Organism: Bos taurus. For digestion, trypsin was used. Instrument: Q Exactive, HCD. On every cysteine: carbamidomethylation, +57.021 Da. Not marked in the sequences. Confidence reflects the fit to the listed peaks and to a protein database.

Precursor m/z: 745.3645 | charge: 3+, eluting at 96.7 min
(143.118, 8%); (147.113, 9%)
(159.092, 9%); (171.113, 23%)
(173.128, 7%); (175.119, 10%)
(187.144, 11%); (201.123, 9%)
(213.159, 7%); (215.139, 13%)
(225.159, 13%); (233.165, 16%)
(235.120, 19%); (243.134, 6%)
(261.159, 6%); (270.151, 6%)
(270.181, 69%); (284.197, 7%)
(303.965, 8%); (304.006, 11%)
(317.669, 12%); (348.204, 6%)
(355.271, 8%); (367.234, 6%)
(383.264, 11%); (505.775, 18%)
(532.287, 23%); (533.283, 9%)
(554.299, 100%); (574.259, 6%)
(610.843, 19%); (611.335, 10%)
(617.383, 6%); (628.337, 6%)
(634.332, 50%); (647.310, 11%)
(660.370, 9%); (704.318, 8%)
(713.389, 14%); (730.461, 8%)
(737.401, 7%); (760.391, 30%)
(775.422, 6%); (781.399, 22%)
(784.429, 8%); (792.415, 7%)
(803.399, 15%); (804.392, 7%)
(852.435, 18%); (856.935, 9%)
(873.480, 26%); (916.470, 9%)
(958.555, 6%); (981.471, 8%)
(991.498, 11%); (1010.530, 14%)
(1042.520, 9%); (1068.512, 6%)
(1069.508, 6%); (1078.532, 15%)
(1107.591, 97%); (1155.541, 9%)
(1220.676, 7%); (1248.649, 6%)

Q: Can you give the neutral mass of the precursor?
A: Applying (m/z − 1.00728) × 3 yields 2233.072 Da.

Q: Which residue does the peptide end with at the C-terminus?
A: Arginine [R].

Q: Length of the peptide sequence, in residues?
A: 19 amino acid residues.

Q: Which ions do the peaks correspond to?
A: 175.119 = y1; 634.332 = y5; 317.669 = y5²⁺; 781.399 = y6; 852.435 = y7; 981.471 = y8; 1068.512 = y9; 1155.541 = y10; 261.159 = b2; 704.318 = b6; 803.399 = b7; 916.470 = b8; 233.165 = a2; 1069.508 = y9 iso1

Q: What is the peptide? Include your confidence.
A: FIEDAQVLYSSEAFPTNFR
Reliability: very strong

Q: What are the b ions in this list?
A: b2, b6, b7 and b8.